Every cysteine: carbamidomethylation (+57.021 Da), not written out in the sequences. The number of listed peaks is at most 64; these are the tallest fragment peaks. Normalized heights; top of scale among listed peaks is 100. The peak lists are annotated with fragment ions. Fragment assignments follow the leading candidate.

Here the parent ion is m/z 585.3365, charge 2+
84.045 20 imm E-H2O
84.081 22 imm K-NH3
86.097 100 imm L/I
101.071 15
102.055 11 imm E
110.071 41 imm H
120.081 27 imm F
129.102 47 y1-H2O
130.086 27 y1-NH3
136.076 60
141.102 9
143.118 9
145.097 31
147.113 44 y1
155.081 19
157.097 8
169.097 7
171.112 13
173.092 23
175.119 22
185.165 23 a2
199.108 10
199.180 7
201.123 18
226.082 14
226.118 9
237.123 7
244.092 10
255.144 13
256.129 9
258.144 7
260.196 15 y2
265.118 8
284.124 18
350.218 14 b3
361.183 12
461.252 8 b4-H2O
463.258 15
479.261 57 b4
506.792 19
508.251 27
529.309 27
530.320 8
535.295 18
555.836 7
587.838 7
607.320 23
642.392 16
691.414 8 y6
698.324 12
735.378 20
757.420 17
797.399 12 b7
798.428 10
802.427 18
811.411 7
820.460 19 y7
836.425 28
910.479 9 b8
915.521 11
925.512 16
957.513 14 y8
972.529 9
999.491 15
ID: VLHENFGIIK, probability 99%
Modified residues: none
Elemental formula: C55H88N14O14
Mass error: -1.7 ppm
Neutral mass: 1168.658 Da

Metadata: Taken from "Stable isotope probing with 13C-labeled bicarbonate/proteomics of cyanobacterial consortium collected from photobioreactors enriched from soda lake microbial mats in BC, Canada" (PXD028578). The specimen is from Phormidium sp. OSCR. The sample: material: cell pellet; treatment: 13C-bicarbonate (2% 13C); setting: stirred photobioreactor, 16:8 h light:dark. Digest: trypsin. Which instrument and fragmentation? Q Exactive and HCD.